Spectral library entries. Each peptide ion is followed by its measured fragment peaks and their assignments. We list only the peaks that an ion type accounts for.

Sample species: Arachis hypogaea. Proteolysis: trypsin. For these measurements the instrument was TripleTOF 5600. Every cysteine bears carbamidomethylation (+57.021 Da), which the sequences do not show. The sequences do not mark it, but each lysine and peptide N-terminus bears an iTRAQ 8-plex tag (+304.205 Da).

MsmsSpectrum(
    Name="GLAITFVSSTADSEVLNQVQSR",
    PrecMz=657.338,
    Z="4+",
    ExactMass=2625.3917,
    x=[1274.663,1006.614,943.518,907.568,889.523,844.468,827.421,760.483,742.484,731.388,714.374,659.426,617.339,546.351,518.357,489.289,475.315,455.268,447.320,390.211,373.190,362.230,305.209,245.129,243.110,158.095],
    rel_int=[27,29,34,38,50,29,19,46,35,76,22,52,44,100,19,24,76,22,24,34,22,66,30,24,29,22],
    ion=["y11","b7","y8","b6","b6-H2O","y7","y7-NH3","b5","b5-H2O","y6","y6-NH3","b4","y5","b3","a3","y4","b2","internal-VLNQ","a2","y3","y3-NH3","b1","intact tag","y2-NH3","internal-NQ","y1-NH3"]
)
Reliability: very strong

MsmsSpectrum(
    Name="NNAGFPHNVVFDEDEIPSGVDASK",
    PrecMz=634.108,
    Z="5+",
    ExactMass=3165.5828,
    x=[1860.850,1501.766,1354.694,1042.537,1014.533,808.904,808.414,780.427,724.413,661.344,644.321,628.321,609.394,604.338,578.789,538.349,533.292,456.210,451.313,448.222,419.251,341.181,313.186,305.209,242.114,224.101,110.070],
    rel_int=[11,10,16,11,17,10,100,30,24,38,10,32,13,14,39,34,27,20,77,10,16,14,21,18,24,19,13],
    ion=["b14","b11","b10","b7","a7","b12 2+","b5","a5","y4","b4","b4-NH3","b9 2+","y3","b3","b8 2+","y2","b2","internal-PSGVD","y1","internal-PHNV","b1","internal-PSGV","internal-NVV","intact tag","internal-PSG","internal-PSG-H2O","immonium H"]
)
Reliability: very strong

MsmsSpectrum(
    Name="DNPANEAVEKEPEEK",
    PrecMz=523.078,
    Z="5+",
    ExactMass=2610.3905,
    x=[806.450,702.373,691.390,631.335,580.355,562.339,534.277,506.279,451.314,420.236,305.209,102.056],
    rel_int=[18,11,14,7,19,30,100,12,44,54,16,10],
    ion=["y4","b4","y3-H2O","b3","y2","y2-H2O","b2","a2","y1","b1","intact tag","immonium E"]
)
Reliability: very strong